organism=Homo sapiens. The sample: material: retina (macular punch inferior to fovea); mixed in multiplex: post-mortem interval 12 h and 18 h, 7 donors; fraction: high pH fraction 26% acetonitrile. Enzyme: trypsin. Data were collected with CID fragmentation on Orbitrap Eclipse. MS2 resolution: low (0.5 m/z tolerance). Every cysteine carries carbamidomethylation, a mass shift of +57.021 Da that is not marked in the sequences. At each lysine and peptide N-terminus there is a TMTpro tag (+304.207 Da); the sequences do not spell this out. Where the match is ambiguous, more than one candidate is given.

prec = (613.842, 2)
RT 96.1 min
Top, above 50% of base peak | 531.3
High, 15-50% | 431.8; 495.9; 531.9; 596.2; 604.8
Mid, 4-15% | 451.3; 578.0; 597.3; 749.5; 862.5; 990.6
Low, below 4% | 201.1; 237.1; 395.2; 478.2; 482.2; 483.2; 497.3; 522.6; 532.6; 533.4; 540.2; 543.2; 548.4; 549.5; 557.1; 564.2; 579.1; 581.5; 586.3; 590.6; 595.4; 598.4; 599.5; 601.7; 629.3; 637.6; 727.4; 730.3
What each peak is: 237.1 is y2, 478.2 is y4, 531.3 is b2-H2O, 549.5 is b2, 604.8 is precursor-H2O++, 749.5 is b4, 862.5 is b5, 990.6 is b6
Likeliest peptide: IMAELQAF (firm, 98%)
Modifications: only the fixed ones | Monoisotopic mass: 1225.6701 Da | Matched intensity: 47% | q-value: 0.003 | Protein: Sickle tail protein homolog (KIAA1217, Q5T5P2) | Residues: 1133-1140 | Observed mass: 1225.669 Da | Specificity: one end was not made by the enzyme